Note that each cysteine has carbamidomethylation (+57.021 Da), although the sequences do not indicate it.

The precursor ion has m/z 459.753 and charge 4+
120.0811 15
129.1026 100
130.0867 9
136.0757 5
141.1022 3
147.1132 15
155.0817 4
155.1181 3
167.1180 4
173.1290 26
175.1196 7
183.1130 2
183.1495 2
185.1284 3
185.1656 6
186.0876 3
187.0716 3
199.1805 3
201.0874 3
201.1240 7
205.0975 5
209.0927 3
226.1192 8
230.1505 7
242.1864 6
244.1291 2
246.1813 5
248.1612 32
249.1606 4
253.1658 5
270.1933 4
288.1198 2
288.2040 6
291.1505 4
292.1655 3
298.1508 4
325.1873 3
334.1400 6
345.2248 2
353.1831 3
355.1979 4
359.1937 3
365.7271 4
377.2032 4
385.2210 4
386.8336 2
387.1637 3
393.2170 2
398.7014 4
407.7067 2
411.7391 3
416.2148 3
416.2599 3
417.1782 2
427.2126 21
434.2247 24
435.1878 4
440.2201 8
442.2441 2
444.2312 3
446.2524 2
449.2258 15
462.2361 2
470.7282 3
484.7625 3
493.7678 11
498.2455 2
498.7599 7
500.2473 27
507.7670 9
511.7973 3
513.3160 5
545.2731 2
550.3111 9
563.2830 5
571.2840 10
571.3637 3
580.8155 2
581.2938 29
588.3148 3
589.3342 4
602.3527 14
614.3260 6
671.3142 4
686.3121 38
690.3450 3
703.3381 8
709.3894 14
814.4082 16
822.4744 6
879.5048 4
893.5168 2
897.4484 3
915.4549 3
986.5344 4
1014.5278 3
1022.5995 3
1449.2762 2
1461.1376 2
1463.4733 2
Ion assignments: 129.1026 y1-18, 686.3121 b6, 248.1612 y2, 581.2938 y5, 500.2473 b4, 173.1290 int(TV-28), 434.2247 y4, 814.4082 b7, 147.1132 y1, 120.0811 F immonium, 449.2258 b8-18^2+, 709.3894 y6, 571.2840 b5, 130.0867 y1-17, 507.7670 b9^2+, 230.1505 y2-18, 498.7599 b9-18^2+, 201.1240 int(TV), 822.4744 y7, 242.1864 int(IK), 334.1400 int(FGE), 563.2830 y5-18, 205.0975 int(FG), 253.1658 b2-17, 377.2032 y3, 385.2210 b3, 355.1979 y6^2+, 291.1505 y5^2+, 398.7014 b7-18^2+, 986.5344 a9, 435.1878 int(FGET), 270.1933 b2, 187.0716 int(DA), 411.7391 y7^2+, 387.1637 int(RDD), 359.1937 y3-18, 1014.5278 b9, 511.7973 y9^2+, 915.4549 b8, 416.2148 y4-18, 897.4484 b8-18, 1022.5995 y9, 244.1291 int(DK), 462.2361 int(KFGE), 288.1198 int(GET), 407.7067 b7^2+, 183.1130 int(TV-18), 446.2524 y12^3+
Best match: IRDDADKTVIKFGETK
Reliability: 0.99
Modified residues: none
Source protein: FRAS1-related extracellular matrix protein 2 (FREM2, Q5SZK8)
Residues: 2242-2257
Precursor neutral mass: 1834.983 Da
Residues whose order the peaks leave open: I1-R2

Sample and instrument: In terms of species, the sample is from Homo sapiens. Sample conditions: clinical group: histologically normal; time: fetal; material: heart; extract: basic reversed-phase peptide fractionation; method: basic reversed-phase fractionation, LTQ Orbitrap Elite; fraction: 20. Protein digestion was performed with trypsin. How were the ions fragmented? By HCD.